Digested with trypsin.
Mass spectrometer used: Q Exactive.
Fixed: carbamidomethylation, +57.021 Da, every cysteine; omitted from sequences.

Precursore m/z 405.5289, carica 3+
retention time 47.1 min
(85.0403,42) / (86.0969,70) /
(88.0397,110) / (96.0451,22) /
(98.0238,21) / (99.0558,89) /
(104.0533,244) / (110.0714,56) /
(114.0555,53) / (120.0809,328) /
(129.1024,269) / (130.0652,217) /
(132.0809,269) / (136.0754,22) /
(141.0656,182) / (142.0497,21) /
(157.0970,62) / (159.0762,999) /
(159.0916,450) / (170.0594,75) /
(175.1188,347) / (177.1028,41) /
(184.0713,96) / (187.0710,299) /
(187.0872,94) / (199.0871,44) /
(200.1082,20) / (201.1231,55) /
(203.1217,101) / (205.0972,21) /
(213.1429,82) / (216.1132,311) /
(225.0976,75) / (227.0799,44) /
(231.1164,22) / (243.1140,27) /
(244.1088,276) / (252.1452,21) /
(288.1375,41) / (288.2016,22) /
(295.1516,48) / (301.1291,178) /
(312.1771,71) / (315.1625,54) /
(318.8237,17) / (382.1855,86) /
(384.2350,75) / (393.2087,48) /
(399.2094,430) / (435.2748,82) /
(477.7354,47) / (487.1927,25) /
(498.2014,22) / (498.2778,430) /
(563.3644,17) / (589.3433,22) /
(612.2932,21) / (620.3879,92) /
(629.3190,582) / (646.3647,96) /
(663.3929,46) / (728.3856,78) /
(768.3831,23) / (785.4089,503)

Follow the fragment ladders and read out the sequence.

With m/z 405.5289 and charge 3+, the precursor has a neutral mass of 1213.565 Da.

y series read C-terminus first; origin at water plus a proton (19.018):
y1 175.1188: +156.1010 = R
y2 312.1771: +137.0583 = H
y3 399.2094: +87.0323 = S
y4 498.2778: +99.0684 = V
y5 629.3190: +131.0412 = M
y6 728.3856: +99.0666 = V
y7 785.4089: +57.0233 = G
Spacing between the final y ion and MH+: 429.16 = a stretch that the mass alone does not identify

b ladder (N-terminus first), start = proton (1.007):
b 187.0710: +186.0637 = a gap consistent with W, or A + D, or E + G
b 487.1927: +300.1217 = a gap consistent with H + Y, or N + W

Given the precursor mass, the b ion at 187.0710 and the y ion at 785.4089 break bonds that are 243.10 apart: a gap consistent with D + Q, or E + N, or G + W

That gives [186.0637 Da][243.10 Da]GVMVSHR; these steps do not settle the rest.

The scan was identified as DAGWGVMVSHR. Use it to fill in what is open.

DA weighs 186.064, for the gap of 186.0637.
GW weighs 243.101, for the gap of 243.10.
The peptide's calculated mass is 1213.566 Da.

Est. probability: 99%
Identified fragments:
159.08	a2
629.32	y5
785.41	y7
159.09	immonium W
498.28	y4
399.21	y3
175.12	y1
216.11	internal GW-CO
187.07	b2
244.11	internal GW
129.10	internal GV-CO
104.05	immonium M
301.13	internal GWG
88.04	a1
203.12	internal VM-CO
382.19	y3-NH3
728.39	y6
225.10	internal SH
312.18	y2
157.10	internal GV
110.07	immonium H
315.16	y5++
393.21	y7++
295.15	y2-NH3
477.74	y8-NH3++
288.14	internal GVM
487.19	b5
768.38	y7-NH3
231.12	internal VM
612.29	y5-NH3
200.11	y3++